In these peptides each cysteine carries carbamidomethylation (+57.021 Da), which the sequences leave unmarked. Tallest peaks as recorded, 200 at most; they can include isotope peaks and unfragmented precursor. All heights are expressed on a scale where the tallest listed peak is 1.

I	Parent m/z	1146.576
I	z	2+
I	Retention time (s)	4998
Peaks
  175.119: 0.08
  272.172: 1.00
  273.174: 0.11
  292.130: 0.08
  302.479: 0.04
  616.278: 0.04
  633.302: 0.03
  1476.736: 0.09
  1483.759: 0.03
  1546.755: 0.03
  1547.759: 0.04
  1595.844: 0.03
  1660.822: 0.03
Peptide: GAYQNVLATNEQIATM(ox)IADPR
Reliability: 90%
Next best: none in contention
Mods: oxidation on M16; Elemental formula: C97H158N28O34S; Monoisotopic mass: 2291.1216 Da; Bonds covered: 5 of 20; Order not fixed by the main ion series: G1-Y3, Q4-V6, A8-D19
Annotation:
| m/z | ion |
|---|---|
| 272.172 | y2 |
| 273.174 | y2 isotope |
| 292.130 | b3 |
| 175.119 | y1 |
| 1547.759 | y14 isotope |
| 616.278 | b6-NH3 |
| 1595.844 | y15-CH4SO |
| 633.302 | b6 |
| 1546.755 | y14 |

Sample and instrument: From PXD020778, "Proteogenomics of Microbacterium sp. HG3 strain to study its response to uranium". Sample: Microbacterium sp. Sample conditions: strain: HG3. Proteins were proteolysed with trypsin. The experiment used Q Exactive HF as its mass spectrometer.